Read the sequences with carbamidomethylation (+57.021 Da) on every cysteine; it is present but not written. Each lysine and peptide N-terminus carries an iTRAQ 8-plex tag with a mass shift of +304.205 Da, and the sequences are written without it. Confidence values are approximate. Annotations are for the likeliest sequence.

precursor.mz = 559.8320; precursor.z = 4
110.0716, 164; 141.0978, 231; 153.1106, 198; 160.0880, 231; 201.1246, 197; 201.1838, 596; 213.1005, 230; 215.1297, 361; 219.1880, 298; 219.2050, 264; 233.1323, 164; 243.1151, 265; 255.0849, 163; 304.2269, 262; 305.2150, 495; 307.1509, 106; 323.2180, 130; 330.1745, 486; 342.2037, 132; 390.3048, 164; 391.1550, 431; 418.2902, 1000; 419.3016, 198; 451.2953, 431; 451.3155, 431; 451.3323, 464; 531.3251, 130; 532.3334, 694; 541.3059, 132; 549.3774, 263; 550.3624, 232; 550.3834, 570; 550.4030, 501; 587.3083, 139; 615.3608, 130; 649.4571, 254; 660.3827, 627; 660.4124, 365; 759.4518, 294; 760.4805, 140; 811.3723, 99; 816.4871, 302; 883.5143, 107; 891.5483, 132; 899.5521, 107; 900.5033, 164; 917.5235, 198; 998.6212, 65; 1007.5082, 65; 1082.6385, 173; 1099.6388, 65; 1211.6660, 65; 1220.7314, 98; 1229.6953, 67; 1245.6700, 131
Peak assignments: a1 = 390.30; b1 = 418.29; y1 = 451.32; b2 = 532.33; y2 = 550.38; y3 = 649.46; b3 = 660.38; y9^2 = 660.41; b4 = 759.45; y4-H2O = 760.48; b5 = 816.49; b6-NH3 = 900.50; b6 = 917.52; b8-H2O = 1099.64; y8 = 1220.73
Rank 1: INQVGTVTEVIEVVK (high, 99%)
Calculated mass: 2235.3300 Da
Precursor error: -13.9 ppm
Matched intensity: 37%
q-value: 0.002
Neutral mass: 2235.299 Da
Stretches of unproven order: T8-E12

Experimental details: The origin of the sample is Arachis hypogaea. Sample conditions: run type: fraction series; material: shell; extract: high-pH reversed-phase peptide fraction; itraq channels: mixed treatment conditions. Peptides were produced with trypsin as the protease. The experiment used TripleTOF 5600 as its mass spectrometer.